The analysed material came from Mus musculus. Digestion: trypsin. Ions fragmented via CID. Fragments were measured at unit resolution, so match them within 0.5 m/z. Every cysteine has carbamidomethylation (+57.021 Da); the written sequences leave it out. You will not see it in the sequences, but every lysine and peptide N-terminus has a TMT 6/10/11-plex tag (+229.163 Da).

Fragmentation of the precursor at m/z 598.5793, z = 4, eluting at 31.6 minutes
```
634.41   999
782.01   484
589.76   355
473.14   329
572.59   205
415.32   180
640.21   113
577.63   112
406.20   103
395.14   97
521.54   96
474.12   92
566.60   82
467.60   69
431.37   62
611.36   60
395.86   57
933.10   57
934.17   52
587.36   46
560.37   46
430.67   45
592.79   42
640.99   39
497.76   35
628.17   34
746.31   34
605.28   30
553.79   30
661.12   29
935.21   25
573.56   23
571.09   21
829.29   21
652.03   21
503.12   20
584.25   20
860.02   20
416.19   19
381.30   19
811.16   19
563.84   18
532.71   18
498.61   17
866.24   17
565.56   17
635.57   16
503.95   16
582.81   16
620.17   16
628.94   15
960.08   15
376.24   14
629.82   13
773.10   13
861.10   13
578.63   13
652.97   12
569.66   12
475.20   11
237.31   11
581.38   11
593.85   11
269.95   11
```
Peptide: KEGDGSATTDAAPATSPK
Chance of being right: 0.99
Precursor error: -0.7 ppm; Backbone bonds with an ion: 5 of 17; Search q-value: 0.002; Source protein: Neuromodulin (Gap43, P06837); Residues: 81-98; Species: Mus musculus; Order not fixed by the main ion series: E2-A11, P13-T15, P17-K18
What each peak is: 415.32: y6^2; 473.14: y2; 474.12: y2 iso1; 560.37: y3; 587.36: b1; 746.31: b11^2; 782.01: b12^2